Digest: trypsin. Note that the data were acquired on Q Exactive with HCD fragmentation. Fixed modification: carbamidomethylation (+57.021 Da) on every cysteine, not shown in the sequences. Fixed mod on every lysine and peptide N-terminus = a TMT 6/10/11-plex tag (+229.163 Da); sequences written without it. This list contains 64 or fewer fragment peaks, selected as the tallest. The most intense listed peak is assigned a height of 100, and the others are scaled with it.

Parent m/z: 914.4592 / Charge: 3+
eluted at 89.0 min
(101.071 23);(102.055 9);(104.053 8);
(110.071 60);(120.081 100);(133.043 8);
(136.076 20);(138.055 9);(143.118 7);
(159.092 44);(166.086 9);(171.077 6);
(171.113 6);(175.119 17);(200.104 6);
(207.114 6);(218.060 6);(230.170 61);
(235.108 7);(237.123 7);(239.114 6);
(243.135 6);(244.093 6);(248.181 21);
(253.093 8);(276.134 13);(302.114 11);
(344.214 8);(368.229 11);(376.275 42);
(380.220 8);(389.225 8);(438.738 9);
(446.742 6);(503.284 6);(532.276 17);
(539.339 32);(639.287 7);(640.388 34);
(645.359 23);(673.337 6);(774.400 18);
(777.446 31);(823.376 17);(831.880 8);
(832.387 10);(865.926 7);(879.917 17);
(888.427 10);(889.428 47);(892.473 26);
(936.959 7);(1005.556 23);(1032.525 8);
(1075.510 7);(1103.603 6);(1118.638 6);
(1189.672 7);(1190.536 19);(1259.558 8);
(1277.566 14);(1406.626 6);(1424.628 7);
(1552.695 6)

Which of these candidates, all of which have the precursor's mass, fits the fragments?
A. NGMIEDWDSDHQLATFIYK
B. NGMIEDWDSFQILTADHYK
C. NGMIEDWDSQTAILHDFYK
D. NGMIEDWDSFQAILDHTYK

D. Matched b and y ions stand at 10 for A, 13 for B, 10 for C and 21 for D.

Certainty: 0.99
Ions assigned: 101.071 = immonium Q; 102.055 = immonium E; 104.053 = immonium M; 110.071 = immonium H; 120.081 = immonium F; 136.076 = immonium Y; 159.092 = immonium W; 200.104 = QA internal; 207.114 = SF-CO internal; 230.170 = whole tag; 235.108 = SF internal; 239.114 = HT internal; 243.135 = IE internal; 253.093 = DH internal; 276.134 = FQ internal; 302.114 = DW internal; 344.214 = b1; 376.275 = y1; 380.220 = y4-H2O++; 389.225 = y4++; 446.742 = y5++; 503.284 = y6++; 532.276 = b3; 539.339 = y2; 640.388 = y3; 645.359 = b4; 774.400 = b5; 777.446 = y4; 889.428 = b6; 892.473 = y5; 1005.556 = y6; 1075.510 = b7; 1118.638 = y7; 1189.672 = y8; 1190.536 = b8; 1259.558 = b9-H2O; 1277.566 = b9; 1406.626 = b10-H2O; 1424.628 = b10; 1552.695 = b11